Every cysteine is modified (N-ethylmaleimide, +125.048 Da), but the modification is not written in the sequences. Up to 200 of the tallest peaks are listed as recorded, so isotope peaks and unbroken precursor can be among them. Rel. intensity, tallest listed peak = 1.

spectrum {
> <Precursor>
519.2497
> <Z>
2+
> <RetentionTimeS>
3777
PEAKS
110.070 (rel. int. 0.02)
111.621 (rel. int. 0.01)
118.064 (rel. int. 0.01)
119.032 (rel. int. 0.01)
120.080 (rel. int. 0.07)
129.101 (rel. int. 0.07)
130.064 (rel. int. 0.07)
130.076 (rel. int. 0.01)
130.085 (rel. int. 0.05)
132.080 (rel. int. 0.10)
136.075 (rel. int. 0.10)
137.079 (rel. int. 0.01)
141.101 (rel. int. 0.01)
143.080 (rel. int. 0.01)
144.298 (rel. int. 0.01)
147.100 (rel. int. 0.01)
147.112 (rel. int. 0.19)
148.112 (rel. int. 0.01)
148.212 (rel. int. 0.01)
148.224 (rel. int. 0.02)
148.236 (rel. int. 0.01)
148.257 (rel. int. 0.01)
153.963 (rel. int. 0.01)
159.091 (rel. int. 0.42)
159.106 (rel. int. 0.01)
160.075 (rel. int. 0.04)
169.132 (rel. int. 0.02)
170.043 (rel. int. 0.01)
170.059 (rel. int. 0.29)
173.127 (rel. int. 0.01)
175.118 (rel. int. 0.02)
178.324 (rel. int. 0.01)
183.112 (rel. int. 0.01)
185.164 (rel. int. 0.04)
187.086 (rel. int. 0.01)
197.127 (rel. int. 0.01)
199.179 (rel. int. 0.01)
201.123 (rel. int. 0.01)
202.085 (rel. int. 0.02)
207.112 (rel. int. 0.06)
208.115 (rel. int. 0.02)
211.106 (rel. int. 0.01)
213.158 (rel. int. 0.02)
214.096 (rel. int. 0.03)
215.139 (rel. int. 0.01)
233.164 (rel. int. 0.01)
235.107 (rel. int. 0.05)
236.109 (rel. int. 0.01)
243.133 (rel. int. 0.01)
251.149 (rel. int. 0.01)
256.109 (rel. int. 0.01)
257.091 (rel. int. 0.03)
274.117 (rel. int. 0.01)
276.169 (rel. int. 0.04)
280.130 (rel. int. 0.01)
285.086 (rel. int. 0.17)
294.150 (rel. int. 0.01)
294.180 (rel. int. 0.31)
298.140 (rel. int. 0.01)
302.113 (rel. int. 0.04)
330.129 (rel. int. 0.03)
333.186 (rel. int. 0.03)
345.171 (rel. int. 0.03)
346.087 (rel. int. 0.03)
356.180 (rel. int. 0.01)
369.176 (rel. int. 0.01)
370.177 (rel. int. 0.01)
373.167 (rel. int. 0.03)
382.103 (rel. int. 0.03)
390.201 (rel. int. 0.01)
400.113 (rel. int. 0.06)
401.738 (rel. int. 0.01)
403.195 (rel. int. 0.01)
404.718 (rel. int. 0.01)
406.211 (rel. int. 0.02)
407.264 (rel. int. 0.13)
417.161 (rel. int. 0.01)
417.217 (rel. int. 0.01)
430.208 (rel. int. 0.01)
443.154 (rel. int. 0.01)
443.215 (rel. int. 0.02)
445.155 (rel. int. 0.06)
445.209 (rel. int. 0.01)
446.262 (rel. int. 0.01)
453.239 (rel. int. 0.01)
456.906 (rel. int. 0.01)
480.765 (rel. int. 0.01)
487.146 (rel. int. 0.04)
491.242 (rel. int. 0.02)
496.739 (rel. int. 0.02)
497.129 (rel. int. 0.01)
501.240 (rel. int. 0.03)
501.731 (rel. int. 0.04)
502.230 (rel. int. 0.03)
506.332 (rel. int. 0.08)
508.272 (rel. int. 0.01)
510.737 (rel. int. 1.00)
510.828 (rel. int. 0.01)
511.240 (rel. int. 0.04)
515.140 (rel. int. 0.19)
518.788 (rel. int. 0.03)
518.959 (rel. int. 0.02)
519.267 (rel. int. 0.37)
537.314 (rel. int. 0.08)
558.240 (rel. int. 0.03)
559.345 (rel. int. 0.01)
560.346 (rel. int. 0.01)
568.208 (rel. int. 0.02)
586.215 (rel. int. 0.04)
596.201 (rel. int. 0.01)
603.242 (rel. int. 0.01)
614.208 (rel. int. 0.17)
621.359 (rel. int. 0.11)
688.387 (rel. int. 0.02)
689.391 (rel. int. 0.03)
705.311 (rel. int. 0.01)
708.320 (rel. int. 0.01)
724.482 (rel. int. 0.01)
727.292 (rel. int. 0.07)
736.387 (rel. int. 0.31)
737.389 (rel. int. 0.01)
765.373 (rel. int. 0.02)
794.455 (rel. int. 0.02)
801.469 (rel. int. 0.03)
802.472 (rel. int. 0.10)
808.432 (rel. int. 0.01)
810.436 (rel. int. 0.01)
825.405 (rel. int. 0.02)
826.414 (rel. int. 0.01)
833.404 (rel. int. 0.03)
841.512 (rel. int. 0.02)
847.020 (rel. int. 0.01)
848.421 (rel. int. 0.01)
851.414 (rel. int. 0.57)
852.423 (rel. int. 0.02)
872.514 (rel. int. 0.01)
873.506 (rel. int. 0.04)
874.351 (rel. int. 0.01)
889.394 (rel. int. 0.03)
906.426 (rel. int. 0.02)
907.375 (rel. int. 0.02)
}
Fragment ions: y1 +K at 147.112 | y2 +F at 294.180 | y3 +I at 407.264 | y4 +V at 506.332 | y5 +D at 621.359 | y6 +D at 736.387 | y7 +D at 851.414 | b2 +WD at 302.113 | y1-18 at 129.101 | y1-17 at 130.085 | y2-18 at 276.169 | y7-18 at 833.404 | a2 at 274.117 | precursor-17^2 at 510.737 | int(VI-28) at 185.164 | int(VI) at 213.158 | int(DDV) at 330.129 | int(DDD) at 346.087 | int(DDVI) at 443.215 | int(DDDV) at 445.155 | F immonium at 120.080 | W immonium at 159.091 | precursor-17^2 M+1 at 511.240 | y6 M+1 at 737.389 | y7 M+1 at 852.423
Putative peptide: WDDDVIFK (0.99)
PTMs: none; Formula: C49H68N10O15; Calculated mass: 1036.4866 Da; Error: -1.7 ppm; Explained intensity: 51%; Bonds covered: 7 of 7; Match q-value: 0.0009; Order not shown by the fragments: none

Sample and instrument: Species listed for the study: Yarrowia lipolytica and Rhodotorula toruloides. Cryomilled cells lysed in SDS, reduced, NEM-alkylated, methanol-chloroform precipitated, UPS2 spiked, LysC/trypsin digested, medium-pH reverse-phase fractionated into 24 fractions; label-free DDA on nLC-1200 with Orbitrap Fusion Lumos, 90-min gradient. Experimental condition: strain: IFO0880; material: cells; method: label-free data-dependent acquisition, Orbitrap Fusion Lumos. Cleavage enzyme: trypsin. Fragmentation was carried out by HCD.